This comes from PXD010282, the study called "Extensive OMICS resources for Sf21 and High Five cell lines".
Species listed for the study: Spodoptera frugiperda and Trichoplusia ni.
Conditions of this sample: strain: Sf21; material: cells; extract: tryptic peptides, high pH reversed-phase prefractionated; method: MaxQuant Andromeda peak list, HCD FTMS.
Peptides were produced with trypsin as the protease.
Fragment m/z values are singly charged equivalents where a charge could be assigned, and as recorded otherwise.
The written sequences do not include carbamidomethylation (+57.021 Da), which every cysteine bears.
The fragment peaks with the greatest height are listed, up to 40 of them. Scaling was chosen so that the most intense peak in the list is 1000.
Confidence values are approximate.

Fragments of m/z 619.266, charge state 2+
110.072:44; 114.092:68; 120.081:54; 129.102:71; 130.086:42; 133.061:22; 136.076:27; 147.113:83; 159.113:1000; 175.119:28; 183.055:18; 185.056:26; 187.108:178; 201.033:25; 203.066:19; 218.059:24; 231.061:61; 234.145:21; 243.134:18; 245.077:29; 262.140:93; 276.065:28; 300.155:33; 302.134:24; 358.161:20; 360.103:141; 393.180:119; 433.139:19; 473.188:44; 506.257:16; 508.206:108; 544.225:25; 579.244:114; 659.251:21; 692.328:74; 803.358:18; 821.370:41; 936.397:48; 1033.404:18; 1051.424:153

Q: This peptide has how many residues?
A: The peptide is 11 residues long.

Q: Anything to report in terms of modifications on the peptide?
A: No modification to report.

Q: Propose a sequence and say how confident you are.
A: {"SVDDELADMDK": "99%"}

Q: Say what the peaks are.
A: y1 at 147.113, y2 at 262.140, y3 at 393.180, y4 at 508.206, y5 at 579.244, y6 at 692.328, y7 at 821.370, y8 at 936.397, y9 at 1051.424, b2 at 187.108, b3 at 302.134, y1-H2O at 129.102, y1-NH3 at 130.086, y7-H2O at 803.358, y9-H2O at 1033.404, a2 at 159.113, internal-DD-CO at 203.066, internal-DD at 231.061, internal-EL at 243.134, internal-DE at 245.077, internal-LAD at 300.155, internal-DEL at 358.161, internal-DDE at 360.103, internal-ADMD at 433.139, internal-DDEL at 473.188

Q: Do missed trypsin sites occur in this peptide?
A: None were missed.